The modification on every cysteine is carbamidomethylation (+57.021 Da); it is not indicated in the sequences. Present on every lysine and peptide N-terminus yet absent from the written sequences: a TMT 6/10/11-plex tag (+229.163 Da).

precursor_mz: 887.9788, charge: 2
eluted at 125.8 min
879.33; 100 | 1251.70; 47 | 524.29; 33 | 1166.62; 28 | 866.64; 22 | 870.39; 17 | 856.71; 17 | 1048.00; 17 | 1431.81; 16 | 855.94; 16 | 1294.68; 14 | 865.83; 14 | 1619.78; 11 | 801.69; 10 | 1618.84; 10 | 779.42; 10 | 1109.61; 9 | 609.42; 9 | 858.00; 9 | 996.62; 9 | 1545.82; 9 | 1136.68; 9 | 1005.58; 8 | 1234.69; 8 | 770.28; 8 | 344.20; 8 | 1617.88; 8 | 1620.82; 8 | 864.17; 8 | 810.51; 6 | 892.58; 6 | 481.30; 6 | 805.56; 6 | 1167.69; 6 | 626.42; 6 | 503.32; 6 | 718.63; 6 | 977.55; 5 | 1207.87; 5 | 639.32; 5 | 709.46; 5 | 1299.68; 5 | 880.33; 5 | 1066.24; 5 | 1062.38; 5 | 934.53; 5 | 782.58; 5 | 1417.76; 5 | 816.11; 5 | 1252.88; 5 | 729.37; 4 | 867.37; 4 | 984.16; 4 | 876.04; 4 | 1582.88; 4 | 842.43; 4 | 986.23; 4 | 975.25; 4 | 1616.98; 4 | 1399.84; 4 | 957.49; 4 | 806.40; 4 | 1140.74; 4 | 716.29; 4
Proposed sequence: NHQGLLLMDTTFR [confident]
Formula: C75[13C]4H128N21[15N]O22S
Calculated mass: 1773.9399 Da
Precursor error: +1.8 ppm
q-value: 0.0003
Measured neutral mass: 1773.943 Da
Residues whose order the peaks leave open: T10-R13
Explained peaks:
879.33; 100 (precursor-H2O(2+)) | 1251.70; 47 (b(9)) | 524.29; 33 (y(4)) | 1166.62; 28 (y(10)) | 866.64; 22 (none) | 870.39; 17 (none) | 856.71; 17 (none) | 1048.00; 17 (none) | 1431.81; 16 (y(12)) | 855.94; 16 (none) | 1294.68; 14 (y(11)) | 865.83; 14 (none) | 1619.78; 11 (none) | 801.69; 10 (none) | 1618.84; 10 (none) | 779.42; 10 (b(5)) | 1109.61; 9 (y(9)) | 609.42; 9 (b(3)) | 858.00; 9 (none) | 996.62; 9 (y(8)) | 1545.82; 9 (none) | 1136.68; 9 (b(8)) | 1005.58; 8 (b(7)) | 1234.69; 8 (b(9)-NH3) | 770.28; 8 (y(6)) | 344.20; 8 (b(1)) | 1617.88; 8 (none) | 1620.82; 8 (none) | 864.17; 8 (none) | 810.51; 6 (none) | 892.58; 6 (b(6)) | 481.30; 6 (b(2)) | 805.56; 6 (none) | 1167.69; 6 (y(10) iso1) | 626.42; 6 (none) | 503.32; 6 (b(7)(2+)) | 718.63; 6 (none) | 977.55; 5 (a(7)) | 1207.87; 5 (none) | 639.32; 5 (y(5)) | 709.46; 5 (none) | 1299.68; 5 (none) | 880.33; 5 (none) | 1066.24; 5 (none) | 1062.38; 5 (none) | 934.53; 5 (none) | 782.58; 5 (none) | 1417.76; 5 (none) | 816.11; 5 (none) | 1252.88; 5 (b(9) iso1) | 729.37; 4 (none) | 867.37; 4 (none) | 984.16; 4 (none) | 876.04; 4 (none) | 1582.88; 4 (b(12)-H2O) | 842.43; 4 (none) | 986.23; 4 (none) | 975.25; 4 (none) | 1616.98; 4 (none) | 1399.84; 4 (none) | 957.49; 4 (none) | 806.40; 4 (none) | 1140.74; 4 (none) | 716.29; 4 (y(12)(2+))

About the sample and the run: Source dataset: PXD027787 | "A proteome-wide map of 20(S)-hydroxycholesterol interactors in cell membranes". The sample was prepared from Mus musculus. The sample: strain: NIH3T3; material: cell lysate; extract: biotinylated 20(S)-hydroxycholesterol probe pulldown; method: TMT6plex labelling, real-time search. Enzymatic digestion was performed using trypsin. The method of fragmentation was CID. Low-resolution MS/MS; allow 0.5 m/z on fragment masses.